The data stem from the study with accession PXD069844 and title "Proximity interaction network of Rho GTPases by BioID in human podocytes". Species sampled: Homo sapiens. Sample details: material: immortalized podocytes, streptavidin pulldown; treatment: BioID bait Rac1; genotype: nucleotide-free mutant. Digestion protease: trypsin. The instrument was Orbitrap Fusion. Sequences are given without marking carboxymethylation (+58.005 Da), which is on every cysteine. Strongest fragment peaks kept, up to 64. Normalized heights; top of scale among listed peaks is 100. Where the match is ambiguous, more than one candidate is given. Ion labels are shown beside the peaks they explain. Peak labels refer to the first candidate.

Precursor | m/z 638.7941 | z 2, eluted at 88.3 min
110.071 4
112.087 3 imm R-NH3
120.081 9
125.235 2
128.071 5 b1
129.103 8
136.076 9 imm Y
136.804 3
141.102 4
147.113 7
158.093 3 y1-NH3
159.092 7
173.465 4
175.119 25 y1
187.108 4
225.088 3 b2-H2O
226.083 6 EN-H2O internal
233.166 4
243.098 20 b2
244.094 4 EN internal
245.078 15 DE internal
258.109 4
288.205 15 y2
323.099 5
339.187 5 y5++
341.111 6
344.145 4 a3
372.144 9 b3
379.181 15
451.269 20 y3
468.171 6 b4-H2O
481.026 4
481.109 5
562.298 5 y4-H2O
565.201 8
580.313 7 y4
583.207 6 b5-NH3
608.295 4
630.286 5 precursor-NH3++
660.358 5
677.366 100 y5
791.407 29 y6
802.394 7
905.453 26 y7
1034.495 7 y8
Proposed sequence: [Formyl]-VDENNPEYLR (80%); alternatively anything else (20%)
Neutral mass: 1275.574 Da